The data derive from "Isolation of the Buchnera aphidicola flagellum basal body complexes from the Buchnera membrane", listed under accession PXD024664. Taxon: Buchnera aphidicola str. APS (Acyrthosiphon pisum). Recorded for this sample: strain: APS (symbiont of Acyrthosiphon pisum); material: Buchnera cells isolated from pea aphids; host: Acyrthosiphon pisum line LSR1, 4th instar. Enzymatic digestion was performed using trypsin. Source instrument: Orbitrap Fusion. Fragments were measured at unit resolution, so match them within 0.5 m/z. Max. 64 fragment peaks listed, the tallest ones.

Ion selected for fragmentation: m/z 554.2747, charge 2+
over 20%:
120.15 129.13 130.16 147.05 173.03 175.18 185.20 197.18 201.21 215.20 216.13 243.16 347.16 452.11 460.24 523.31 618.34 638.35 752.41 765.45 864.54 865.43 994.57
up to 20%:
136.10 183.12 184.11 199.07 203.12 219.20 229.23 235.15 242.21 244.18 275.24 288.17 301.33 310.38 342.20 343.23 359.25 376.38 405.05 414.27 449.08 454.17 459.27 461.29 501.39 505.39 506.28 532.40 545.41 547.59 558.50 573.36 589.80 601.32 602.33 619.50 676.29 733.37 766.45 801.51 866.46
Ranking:
- LEINDAYNR	99%
Calculated monoisotopic mass: 1106.5356 Da | Precursor mass error: -0.7 ppm | Bonds covered: 6 of 8 | Source protein: Inorganic pyrophosphatase (ppa, P57190) | Stretches of unproven order: A6-N8
Fragment annotation: 136.10 = imm Y, 175.18 = y1, 215.20 = a2, 243.16 = b2, 523.31 = y4, 545.41 = precursor-H2O++, 638.35 = y5, 752.41 = y6, 801.51 = b7-H2O, 865.43 = y7, 866.46 = y7 iso1, 994.57 = y8